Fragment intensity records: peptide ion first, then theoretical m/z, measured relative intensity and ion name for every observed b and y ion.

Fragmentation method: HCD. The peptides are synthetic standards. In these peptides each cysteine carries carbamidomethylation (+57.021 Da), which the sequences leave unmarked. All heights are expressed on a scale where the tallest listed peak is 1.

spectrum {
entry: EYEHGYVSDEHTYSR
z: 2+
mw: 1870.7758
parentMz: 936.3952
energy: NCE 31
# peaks
175.119 [0.080] y1
262.151 [0.050] y2
293.113 [0.060] b2
425.214 [0.070] y3
497.715 [0.020] y8++
526.262 [0.120] y4
559.215 [0.140] b4
616.236 [0.150] b5
657.291 [0.040] y11++
663.321 [0.220] y5
725.821 [0.680] y12++
779.299 [0.150] b6
790.342 [0.070] y13++
792.363 [0.360] y6
871.874 [0.050] y14++
878.368 [0.090] b7
907.390 [0.110] y7
994.422 [0.570] y8
1080.427 [0.050] b9
1093.491 [0.430] y9
1209.469 [0.040] b10
1256.554 [0.310] y10
1313.576 [1.000] y11
1450.635 [0.190] y12
1579.677 [0.030] y13
}

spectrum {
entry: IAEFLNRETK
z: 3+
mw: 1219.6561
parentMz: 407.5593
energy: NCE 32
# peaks
147.113 [0.350] y1
185.128 [0.320] b2
248.160 [0.560] y2
314.171 [0.020] b3
324.177 [0.020] y5++
377.203 [0.020] y3
380.719 [0.190] y6++
454.253 [0.710] y7++
518.775 [0.400] y8++
533.304 [0.140] y4
554.293 [0.640] y9++
647.347 [0.860] y5
760.431 [1.000] y6
907.500 [0.870] y7
1036.542 [0.050] y8
}

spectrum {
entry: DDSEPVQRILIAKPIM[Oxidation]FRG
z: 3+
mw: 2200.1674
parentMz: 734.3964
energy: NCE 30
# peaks
231.061 [0.240] b2
318.093 [0.170] b3
368.694 [0.200] y6++
432.742 [0.100] y7++
447.136 [0.060] b4
464.212 [0.140] b8++
468.260 [0.040] y8++
520.754 [0.120] b9++
524.802 [0.030] y9++
526.244 [0.040] y4
577.296 [0.100] b10++
633.838 [0.030] b11++
639.328 [0.030] y5
669.357 [0.030] b12++
736.381 [1.000] y6
779.966 [0.050] y13++
829.500 [0.050] y14++
864.476 [0.110] y7
878.027 [0.700] y15++
927.417 [0.070] b8
935.513 [0.180] y8
942.548 [0.060] y16++
986.064 [0.070] y17++
1040.501 [0.100] b9
1048.597 [0.070] y9
1153.585 [0.160] b10
1266.669 [0.140] b11
1337.706 [0.190] b12
1465.801 [0.060] b13
}